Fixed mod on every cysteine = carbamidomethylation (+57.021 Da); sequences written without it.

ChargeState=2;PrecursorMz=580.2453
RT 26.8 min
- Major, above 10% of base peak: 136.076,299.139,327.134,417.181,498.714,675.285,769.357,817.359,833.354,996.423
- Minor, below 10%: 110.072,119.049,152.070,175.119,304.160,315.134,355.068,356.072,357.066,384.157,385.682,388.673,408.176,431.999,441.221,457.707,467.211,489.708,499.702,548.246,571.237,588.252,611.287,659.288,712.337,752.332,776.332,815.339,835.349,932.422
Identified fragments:
- y1 +R, 175.12
- y2 +E, 304.16
- y3 +H, 441.22
- y4 +M(ox), 588.25
- y5 +S, 675.29
- y6 +T, 776.33
- y6 2+, 388.67
- y7 +G, 833.35
- y7 2+, 417.18
- y8 +Y, 996.42
- y8 2+, 498.71
- b2 +YY, 327.13
- b3 +G, 384.16
- y5-CH4SO, 611.29
- y6-CH4SO, 712.34
- y7-CH4SO, 769.36
- y7-H2O, 815.34
- y7-H2O 2+, 408.18
- y8-CH4SO, 932.42
- y8-H2O 2+, 489.71
- a2, 299.14
- prec-CH4SO 2+, 548.25
- prec-H2O 2+, 571.24
- immonium H, 110.07
- immonium Y, 136.08
First choice: YYGTSM(ox)HER
Assignment confidence: very high
Elemental formula: C49H70N14O17S; Calculated mass: 1158.4764 Da; Error: -0.3 ppm; Explained intensity: 87%; Bond coverage: 8 of 8; Taxon: Homo sapiens; Order not fixed by the main ion series: none

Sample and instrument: The sample was taken from Homo sapiens. Proteins were proteolysed with trypsin. Spectra were acquired by HCD fragmentation.